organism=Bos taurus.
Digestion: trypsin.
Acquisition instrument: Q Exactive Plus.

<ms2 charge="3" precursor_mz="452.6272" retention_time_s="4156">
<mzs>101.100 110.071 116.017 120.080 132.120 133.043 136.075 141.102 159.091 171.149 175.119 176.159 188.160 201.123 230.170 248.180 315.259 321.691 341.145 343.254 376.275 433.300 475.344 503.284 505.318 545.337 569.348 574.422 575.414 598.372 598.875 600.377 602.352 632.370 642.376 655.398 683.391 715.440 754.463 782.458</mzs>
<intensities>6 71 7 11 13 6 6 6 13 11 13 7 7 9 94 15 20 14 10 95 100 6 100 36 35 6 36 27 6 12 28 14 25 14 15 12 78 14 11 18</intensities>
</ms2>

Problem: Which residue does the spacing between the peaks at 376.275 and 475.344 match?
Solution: The spacing of 99.069 matches valine (V), whose residue mass is 99.068.

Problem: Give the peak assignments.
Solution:
376.28 y(1)+
475.34 y(2)+
343.25 b(1)+
569.35 b(3)+
683.39 b(4)+
782.46 b(5)+
315.26 a(1)+
655.40 a(4)+
754.46 a(5)+
341.15 int PEN
230.17 cleaved tag

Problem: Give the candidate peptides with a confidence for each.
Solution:
#1 [+229.1629]-LPENVVVK[+229.1629], confident, 99%

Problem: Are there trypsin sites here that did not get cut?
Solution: Missed cleavages: none.